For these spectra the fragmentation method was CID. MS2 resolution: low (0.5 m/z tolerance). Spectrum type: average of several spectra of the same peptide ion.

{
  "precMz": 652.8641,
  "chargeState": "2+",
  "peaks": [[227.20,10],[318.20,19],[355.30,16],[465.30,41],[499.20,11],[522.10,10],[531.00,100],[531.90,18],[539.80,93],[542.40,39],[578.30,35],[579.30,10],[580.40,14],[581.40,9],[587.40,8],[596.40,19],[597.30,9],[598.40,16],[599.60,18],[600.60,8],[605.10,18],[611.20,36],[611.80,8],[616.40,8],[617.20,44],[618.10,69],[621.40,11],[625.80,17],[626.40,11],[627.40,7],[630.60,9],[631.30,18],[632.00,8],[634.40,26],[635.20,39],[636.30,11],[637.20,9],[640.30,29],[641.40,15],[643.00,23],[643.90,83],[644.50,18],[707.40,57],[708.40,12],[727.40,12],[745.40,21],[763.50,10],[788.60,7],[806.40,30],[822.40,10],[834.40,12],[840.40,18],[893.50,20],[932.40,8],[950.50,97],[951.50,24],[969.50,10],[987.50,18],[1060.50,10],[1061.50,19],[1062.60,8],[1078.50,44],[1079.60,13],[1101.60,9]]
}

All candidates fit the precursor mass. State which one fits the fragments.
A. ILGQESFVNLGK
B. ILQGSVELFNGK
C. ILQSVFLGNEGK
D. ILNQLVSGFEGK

Option B.

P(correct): 99%
Fragment assignments: 318.20 [y3 +NGK], 465.30 [y4 +F], 578.30 [y5 +L], 707.40 [y6 +E], 806.40 [y7 +V], 893.50 [y8 +S], 950.50 [y9 +G], 1078.50 [y10 +Q], 539.80 [y10 2+], 596.40 [y11 2+ +L], 227.20 [b2 +IL], 355.30 [b3 +Q], 499.20 [b5 +GS], 598.40 [b6 +V], 727.40 [b7 +E], 840.40 [b8 +L], 987.50 [b9 +F], 1101.60 [b10 +N], 788.60 [y7-H2O], 932.40 [y9-H2O], 1060.50 [y10-H2O], 1061.50 [y10-NH3], 580.40 [b6-H2O], 822.40 [b8-H2O], 969.50 [b9-H2O], 643.90 [p-H2O 2+], 579.30 [y5 iso1], 708.40 [y6 iso1], 951.50 [y9 iso1], 1062.60 [y10-NH3 iso1], 1079.60 [y10 iso1]